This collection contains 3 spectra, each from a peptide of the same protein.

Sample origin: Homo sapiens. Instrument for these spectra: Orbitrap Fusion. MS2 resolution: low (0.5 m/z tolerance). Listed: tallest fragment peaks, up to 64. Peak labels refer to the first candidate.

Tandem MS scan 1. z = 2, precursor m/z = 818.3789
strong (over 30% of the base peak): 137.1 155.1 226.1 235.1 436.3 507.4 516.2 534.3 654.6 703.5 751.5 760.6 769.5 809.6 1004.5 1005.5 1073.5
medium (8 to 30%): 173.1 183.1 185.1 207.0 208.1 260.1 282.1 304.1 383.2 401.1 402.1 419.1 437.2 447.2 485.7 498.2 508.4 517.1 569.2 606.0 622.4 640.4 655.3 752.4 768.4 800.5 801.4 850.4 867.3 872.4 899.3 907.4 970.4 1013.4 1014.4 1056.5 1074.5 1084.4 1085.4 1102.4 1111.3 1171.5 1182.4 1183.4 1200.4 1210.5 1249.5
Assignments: y1 at 155.1 | y2 at 226.1 | y4 at 436.3 | y5 at 507.4 | y6 at 622.4 | y7 at 751.5 | y8 at 850.4 | y9 at 907.4 | y10 at 1004.5 | y11 at 1171.5 | y13^2+ at 703.5 | b11 at 1200.4 | y1-H2O at 137.1 | y11-H3PO4 at 1073.5 | y12-H3PO4 at 1210.5 | y12-H3PO4^2+ at 606.0 | b4-H2O at 447.2 | b5-H3PO4 at 534.3 | b8-H2O at 867.3 | b10-H2O at 1111.3 | b10-H3PO4^2+ at 516.2 | b11-H2O at 1182.4 | y13-H3PO4^2+ or y12^2+ at 654.6 | parent-H3PO4^2+ at 769.5 | parent-H2O^2+ at 809.6 | y5 iso1 at 508.4 | y7 iso1 at 752.4 | y10 iso1 at 1005.5 | y11-H3PO4 iso1 at 1074.5 | b11-H2O iso1 at 1183.4
Shortlist:
1. ETPHS(ph)PGVEDAPIAK(+8) (prob. 99%)

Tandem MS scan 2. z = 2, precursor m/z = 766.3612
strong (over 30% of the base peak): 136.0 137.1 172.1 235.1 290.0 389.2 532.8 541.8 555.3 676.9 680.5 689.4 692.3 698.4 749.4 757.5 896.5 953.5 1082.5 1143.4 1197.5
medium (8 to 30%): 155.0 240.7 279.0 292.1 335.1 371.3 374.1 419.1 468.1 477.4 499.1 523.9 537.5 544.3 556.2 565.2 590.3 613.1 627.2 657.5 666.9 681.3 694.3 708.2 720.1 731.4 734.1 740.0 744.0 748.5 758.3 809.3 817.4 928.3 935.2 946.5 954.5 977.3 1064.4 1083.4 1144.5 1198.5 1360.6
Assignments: y2 at 292.1 | y3 at 389.2 | y4 at 555.3 | y5 at 692.3 | y6 at 749.4 | y7 at 896.5 | y8 at 953.5 | y8^2+ at 477.4 | y9 at 1082.5 | y9^2+ at 541.8 | y10 at 1197.5 | y11 at 1360.6 | b2 at 172.1 | b3 at 335.1 | b9 at 977.3 | b10 at 1143.4 | b12^2+ at 689.4 | y3-H2O at 371.3 | y6-H2O at 731.4 | b2-NH3 or y1 at 155.0 | parent-H2O^2+ at 757.5 | imm. Y at 136.0 | y4 iso1 at 556.2 | y8 iso1 at 954.5 | y9 iso1 at 1083.4 | b10 iso1 at 1144.5 | y10 iso1 at 1198.5
Shortlist:
1. GNYDEGFGHR(+10)PHK(+8) (prob. 99%)

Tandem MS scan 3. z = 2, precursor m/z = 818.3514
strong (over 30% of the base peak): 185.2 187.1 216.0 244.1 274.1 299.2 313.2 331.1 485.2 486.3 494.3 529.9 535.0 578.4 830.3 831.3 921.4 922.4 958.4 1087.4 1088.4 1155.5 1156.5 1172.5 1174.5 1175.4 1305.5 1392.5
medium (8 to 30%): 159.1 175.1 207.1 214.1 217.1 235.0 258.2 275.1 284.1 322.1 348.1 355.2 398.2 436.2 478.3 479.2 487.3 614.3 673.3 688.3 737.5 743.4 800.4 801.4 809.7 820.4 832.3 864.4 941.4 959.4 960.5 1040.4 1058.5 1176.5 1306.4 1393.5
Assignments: y1 at 185.2 | y3 at 299.2 | y4 at 398.2 | y5 at 485.2 | y6 at 614.3 | y7 at 743.4 | y8 at 830.3 | y9 at 958.4 | y10 at 1087.4 | y11 at 1174.5 | y12 at 1305.5 | y13 at 1392.5 | b2 at 244.1 | b3 at 331.1 | y9-NH3 at 941.4 | b3-H2O at 313.2 | a2 at 216.0 | imm. W at 159.1 | y8 iso1 at 831.3 | y9 iso1 at 959.4 | y10 iso1 at 1088.4 | y11 iso1 at 1175.4 | y12 iso1 at 1306.4 | y13 iso1 at 1393.5
Shortlist:
1. GWSMSEQSEESVGGR(+10) (prob. 99%)

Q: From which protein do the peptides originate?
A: LIM domain and actin-binding protein 1 (LIMA1, Q9UHB6).

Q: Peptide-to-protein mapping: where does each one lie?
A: GNYDEGFGHRPHK (450-462), ETPHSPGVEDAPIAK (486-500), GWSMSEQSEESVGGR (615-629).

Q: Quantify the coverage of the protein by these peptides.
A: Covered: 43 of 759 residues = 6%.